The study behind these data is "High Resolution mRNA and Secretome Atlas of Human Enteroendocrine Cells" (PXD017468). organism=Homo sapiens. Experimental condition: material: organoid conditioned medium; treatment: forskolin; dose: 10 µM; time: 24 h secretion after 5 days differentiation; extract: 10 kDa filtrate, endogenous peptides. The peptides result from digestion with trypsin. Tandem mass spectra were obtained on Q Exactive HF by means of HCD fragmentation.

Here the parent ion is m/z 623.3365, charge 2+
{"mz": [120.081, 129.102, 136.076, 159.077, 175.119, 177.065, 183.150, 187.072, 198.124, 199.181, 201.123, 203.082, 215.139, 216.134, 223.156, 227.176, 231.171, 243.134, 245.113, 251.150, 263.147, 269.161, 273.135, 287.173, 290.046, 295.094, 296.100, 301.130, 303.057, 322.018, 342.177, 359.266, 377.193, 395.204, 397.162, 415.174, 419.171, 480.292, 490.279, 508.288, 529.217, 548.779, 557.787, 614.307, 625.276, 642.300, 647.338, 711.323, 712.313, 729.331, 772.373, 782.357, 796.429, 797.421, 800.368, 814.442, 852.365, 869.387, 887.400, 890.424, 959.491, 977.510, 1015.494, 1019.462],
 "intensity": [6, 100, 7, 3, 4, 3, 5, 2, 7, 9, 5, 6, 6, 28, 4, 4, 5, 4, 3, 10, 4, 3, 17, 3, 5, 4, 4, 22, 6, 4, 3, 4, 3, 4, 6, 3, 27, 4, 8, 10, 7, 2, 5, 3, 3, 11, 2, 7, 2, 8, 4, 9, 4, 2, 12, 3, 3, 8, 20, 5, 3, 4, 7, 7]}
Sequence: HYNNLSASKVL
Confidence: high, 99%
Other candidates: none found
Mods: none | Elemental formula: C55H88N16O17 | Error: +5.7 ppm | Backbone bonds with an ion: 9 of 10 | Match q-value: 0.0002 | Source protein: Keratin, type I cytoskeletal 19 (KRT19, P08727) | Residues: 390-400 | Organism: Homo sapiens | Termini: one end was not made by the enzyme
Annotated peaks: 301.130 is b2, 887.400 is b8, 273.135 is a2, 800.368 is b7, 642.300 is b5, 782.357 is b7-H2O, 869.387 is b8-H2O, 729.331 is b6, 136.076 is immonium Y, 529.217 is b4, 711.323 is b6-H2O, 1015.494 is b9, 397.162 is b3-H2O, 231.171 is y2, 557.787 is b10(2+), 359.266 is y3, 772.373 is a7, 287.173 is internal ASK, 614.307 is a5, 625.276 is b5-NH3, 342.177 is internal NNL, 415.174 is b3, 269.161 is internal ASK-H2O, 548.779 is b10-H2O(2+), 712.313 is b6-NH3